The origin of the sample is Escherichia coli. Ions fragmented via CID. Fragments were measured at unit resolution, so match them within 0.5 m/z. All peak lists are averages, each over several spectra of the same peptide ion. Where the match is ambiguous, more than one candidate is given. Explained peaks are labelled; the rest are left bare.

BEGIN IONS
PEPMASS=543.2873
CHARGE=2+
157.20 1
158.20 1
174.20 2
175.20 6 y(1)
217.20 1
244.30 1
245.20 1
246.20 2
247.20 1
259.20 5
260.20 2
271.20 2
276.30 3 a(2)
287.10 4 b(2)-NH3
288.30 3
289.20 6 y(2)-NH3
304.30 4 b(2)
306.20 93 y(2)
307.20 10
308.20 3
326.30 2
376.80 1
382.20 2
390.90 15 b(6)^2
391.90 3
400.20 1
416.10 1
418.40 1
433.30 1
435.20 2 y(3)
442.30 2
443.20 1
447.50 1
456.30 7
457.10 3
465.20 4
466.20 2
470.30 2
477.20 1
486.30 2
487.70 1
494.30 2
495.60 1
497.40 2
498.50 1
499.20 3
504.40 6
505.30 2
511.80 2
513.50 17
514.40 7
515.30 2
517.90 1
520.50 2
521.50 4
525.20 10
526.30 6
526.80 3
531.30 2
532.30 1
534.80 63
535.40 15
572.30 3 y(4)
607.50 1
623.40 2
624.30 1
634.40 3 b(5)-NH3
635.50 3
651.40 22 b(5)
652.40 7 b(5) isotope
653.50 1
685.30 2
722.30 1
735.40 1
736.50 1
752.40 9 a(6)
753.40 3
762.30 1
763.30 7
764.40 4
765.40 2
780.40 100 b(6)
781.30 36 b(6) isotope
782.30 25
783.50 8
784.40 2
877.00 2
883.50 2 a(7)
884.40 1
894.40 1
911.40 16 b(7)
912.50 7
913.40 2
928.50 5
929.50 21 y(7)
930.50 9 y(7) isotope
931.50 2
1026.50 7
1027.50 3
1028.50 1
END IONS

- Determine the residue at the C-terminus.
  The residue is arginine (R).

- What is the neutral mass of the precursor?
  M = (m/z − 1.00728) × 2 = 1084.560 Da.

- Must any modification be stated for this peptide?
  None to report.

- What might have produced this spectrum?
  RFPLHEMR
Confidence in the match: confident, 99%

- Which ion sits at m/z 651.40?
  You are looking at b(5) at m/z 651.40, which corresponds to the first 5 residues (RFPLH), charge 1+.